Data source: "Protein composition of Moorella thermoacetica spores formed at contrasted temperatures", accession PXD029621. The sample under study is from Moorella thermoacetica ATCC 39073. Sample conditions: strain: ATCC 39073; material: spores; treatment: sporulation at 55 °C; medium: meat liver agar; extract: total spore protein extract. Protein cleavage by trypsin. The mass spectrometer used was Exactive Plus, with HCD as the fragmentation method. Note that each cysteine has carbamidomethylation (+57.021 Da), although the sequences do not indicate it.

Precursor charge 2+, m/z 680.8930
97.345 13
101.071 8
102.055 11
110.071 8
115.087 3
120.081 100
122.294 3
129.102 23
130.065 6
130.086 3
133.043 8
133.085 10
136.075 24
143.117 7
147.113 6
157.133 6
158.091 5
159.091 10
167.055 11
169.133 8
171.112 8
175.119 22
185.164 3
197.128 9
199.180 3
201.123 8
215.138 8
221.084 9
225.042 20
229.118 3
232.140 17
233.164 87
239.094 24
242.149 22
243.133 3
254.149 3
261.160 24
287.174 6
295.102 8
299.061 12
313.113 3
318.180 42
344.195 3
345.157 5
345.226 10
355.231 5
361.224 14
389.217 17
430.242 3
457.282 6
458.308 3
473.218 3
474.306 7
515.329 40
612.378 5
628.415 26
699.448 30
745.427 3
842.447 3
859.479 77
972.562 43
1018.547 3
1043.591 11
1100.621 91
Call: FLGALCALGLIGR 0.99
Modified residues: only the fixed ones
Elemental formula: C62H105N17O15S
Calculated mass: 1359.7697 Da
Matched intensity: 71%
Cleavages seen: 11 of 12
Protein's organism: Moorella thermoacetica
Measured neutral mass: 1359.771 Da
Order not fixed by the main ion series: F1-L2
Assigned peaks: 120.081 (immonium F), 1100.621 (y11), 233.164 (a2), 859.479 (y8), 972.562 (y9), 318.180 (b3), 515.329 (y5), 699.448 (y7), 628.415 (y6), 261.160 (b2), 242.149 (int(LGA)), 175.119 (y1), 232.140 (y2), 389.217 (b4), 361.224 (a4), 1043.591 (y10), 345.226 (y3), 133.043 (immonium C(cam)), 171.112 (int(LG)), 143.117 (int(LG-CO)), 345.157 (int(ALC)), 355.231 (int(LGAL)), 158.091 (y1-NH3), 458.308 (y4), 842.447 (y8-NH3), 430.242 (y8^2+)